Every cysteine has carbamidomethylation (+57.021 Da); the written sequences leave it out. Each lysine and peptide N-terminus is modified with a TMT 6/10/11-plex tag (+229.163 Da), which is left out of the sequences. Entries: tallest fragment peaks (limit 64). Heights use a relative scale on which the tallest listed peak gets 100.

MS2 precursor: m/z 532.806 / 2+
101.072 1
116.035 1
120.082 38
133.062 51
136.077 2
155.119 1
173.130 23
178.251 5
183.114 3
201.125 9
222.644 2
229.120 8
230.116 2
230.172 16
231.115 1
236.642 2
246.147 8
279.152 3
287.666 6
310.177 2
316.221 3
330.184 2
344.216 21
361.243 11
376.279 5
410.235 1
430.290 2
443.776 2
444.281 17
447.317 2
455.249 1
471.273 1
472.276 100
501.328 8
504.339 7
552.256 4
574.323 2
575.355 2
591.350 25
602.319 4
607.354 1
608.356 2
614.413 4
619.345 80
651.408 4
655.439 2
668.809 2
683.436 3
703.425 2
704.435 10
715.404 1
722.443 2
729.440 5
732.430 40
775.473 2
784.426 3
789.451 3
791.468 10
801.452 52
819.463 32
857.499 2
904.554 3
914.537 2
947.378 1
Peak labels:
- 101.072: immonium Q
- 116.035: y1-NH3
- 120.082: immonium F
- 133.062: y1
- 173.130: internal-LS-CO
- 183.114: internal-LS-H2O
- 201.125: internal-LS
- 229.120: y2-NH3
- 230.172: tag ion
- 246.147: y2
- 316.221: a1
- 344.216: b1
- 444.281: a2
- 455.249: b2-NH3
- 472.276: b2
- 591.350: a3
- 602.319: b3-NH3
- 619.345: b3
- 704.435: a4
- 715.404: b4-NH3
- 732.430: b4
- 791.468: a5
- 801.452: b5-H2O
- 819.463: b5
- 914.537: b6-H2O
Candidate: NQFLSLN
Probability correct: 99%
Mods: only the fixed ones; Elemental formula: C45[13C]4H78N11[15N]O14; Theoretical neutral mass: 1063.5865 Da; Share of listed intensity explained: 83%; Cleavages seen: 6 of 6; Protein's organism: Desulfitobacterium hafniense; Order not fixed by the main ion series: none

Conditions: In terms of species, the sample is from Desulfitobacterium hafniense DCB-2. Experimental condition: strain: DCB-2; material: cells; extract: OFF-Gel peptide fraction; fraction: 06. The digesting enzyme was trypsin. The measurements used Orbitrap Fusion Lumos as the mass spectrometer and HCD for fragmentation.